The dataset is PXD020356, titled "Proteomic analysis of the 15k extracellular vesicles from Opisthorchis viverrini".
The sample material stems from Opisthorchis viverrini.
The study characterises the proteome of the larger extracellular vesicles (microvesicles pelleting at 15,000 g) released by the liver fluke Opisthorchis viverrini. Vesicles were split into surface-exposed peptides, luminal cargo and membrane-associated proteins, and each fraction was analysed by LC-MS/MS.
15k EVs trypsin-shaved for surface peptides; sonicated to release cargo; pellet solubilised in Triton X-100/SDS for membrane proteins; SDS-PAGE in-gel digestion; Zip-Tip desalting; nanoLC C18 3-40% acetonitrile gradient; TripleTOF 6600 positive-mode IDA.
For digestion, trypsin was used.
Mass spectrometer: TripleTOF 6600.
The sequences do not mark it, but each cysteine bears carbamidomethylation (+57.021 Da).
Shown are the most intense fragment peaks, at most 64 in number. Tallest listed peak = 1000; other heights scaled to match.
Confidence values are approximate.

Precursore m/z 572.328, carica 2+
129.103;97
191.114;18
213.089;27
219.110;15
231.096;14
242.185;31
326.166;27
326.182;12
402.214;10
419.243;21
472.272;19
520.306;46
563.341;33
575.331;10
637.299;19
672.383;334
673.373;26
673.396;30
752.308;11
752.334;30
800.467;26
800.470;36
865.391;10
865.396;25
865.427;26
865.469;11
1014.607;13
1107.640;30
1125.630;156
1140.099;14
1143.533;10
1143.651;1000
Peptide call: ETLKPGVPFR
Match confidence: 0.99
Mods: none | Elemental formula: C53H86N14O14 | Theoretical neutral mass: 1142.6448 Da | Share of listed intensity explained: 69% | Protein match: Trematode PH-like domain-containing protein (T265_08367, A0A074Z9A9) | Neutral mass: 1142.641 Da | Order not fixed by the main ion series: G6-V7, P8-R10
Labelled peaks:
129.103;97 [unknown]
191.114;18 [unknown]
213.089;27 [b2-H2O]
219.110;15 [unknown]
231.096;14 [b2]
242.185;31 [unknown]
326.166;27 [b3-H2O]
326.182;12 [unknown]
402.214;10 [y3-NH3]
419.243;21 [y3]
472.272;19 [b4]
520.306;46 [unknown]
563.341;33 [unknown]
575.331;10 [y5]
637.299;19 [unknown]
672.383;334 [y6]
673.373;26 [unknown]
673.396;30 [unknown]
752.308;11 [unknown]
752.334;30 [unknown]
800.467;26 [unknown]
800.470;36 [y7]
865.391;10 [unknown]
865.396;25 [unknown]
865.427;26 [unknown]
865.469;11 [unknown]
1014.607;13 [y9]
1107.640;30 [unknown]
1125.630;156 [unknown]
1140.099;14 [unknown]
1143.533;10 [unknown]
1143.651;1000 [precursor]